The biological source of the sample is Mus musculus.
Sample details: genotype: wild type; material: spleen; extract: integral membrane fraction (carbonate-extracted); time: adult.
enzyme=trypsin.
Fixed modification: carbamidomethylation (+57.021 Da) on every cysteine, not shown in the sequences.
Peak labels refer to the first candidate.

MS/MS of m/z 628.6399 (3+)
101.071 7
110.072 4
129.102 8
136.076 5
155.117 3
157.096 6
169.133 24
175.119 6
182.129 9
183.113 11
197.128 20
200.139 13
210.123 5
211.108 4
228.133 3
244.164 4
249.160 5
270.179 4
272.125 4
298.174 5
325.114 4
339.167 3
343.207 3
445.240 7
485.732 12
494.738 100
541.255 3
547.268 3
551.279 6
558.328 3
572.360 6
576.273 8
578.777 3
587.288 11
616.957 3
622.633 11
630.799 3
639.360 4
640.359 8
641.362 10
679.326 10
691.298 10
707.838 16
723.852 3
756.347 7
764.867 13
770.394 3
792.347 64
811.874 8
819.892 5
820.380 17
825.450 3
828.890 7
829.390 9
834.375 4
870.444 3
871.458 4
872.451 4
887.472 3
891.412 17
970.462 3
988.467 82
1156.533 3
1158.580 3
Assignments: 820.380 (y14-NH3^2) | 707.838 (y12^2) | 200.139 (a2) | 764.867 (y13^2) | 587.288 (y9^2) | 622.633 (precursor-H2O^3) | 679.326 (y11^2) | 829.390 (y14^2+i) | 101.071 (a1) | 756.347 (y13-NH3^2) | 828.890 (y14^2) | 175.119 (y1) | 572.360 (y4) | 210.123 (b2-H2O) | 819.892 (y14-H2O^2) | 211.108 (b2-NH3) | 228.133 (b2) | 630.799 (y10^2) | 578.777 (y9-NH3^2) | 339.167 (b3-NH3) | 1156.533 (y9-NH3)
Proposed sequence: QVQNGPSPEEMDIQRR 99%
Modifications: none | Chemical formula: C76H126N26O28S | Calculated monoisotopic mass: 1882.8956 Da | Share of listed intensity explained: 25% | Bond coverage: 8 of 15 | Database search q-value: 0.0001 | From protein: Ena/VASP-like protein (Evl, P70429) | Residues: 124-139 | Stretches of unproven order: Q1-V2, P8-D12, I13-R15